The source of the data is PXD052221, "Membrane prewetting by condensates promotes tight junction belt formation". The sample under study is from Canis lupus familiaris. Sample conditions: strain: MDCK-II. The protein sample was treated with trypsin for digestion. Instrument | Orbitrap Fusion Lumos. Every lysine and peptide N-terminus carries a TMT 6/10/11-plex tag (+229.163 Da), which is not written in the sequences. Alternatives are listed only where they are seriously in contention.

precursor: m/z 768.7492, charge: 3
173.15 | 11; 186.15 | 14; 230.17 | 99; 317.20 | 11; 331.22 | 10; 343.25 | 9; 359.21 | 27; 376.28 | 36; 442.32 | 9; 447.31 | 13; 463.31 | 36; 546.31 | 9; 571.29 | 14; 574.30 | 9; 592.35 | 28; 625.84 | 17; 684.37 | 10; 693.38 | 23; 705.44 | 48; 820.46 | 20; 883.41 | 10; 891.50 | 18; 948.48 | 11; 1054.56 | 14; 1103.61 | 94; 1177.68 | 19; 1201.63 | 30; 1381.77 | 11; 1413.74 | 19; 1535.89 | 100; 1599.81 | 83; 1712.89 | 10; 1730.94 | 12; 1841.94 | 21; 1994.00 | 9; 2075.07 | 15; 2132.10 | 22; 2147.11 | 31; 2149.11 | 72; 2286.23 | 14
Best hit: SQEGKDFYADLESK (0.99)
Matched intensity: 58%; Bonds covered: 10 of 13; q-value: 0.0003
Fragment assignments: 376.28 is y1, 463.31 is y2, 592.35 is y3, 705.44 is y4, 820.46 is y5, 891.50 is y6, 1054.56 is y7, 1201.63 is y8, 1730.94 is y11, 317.20 is b1, 574.30 is b3, 1103.61 is b6, 625.84 is b7^2, 1413.74 is b8, 1599.81 is b10, 1712.89 is b11, 1841.94 is b12, 546.31 is a3, 230.17 is whole tag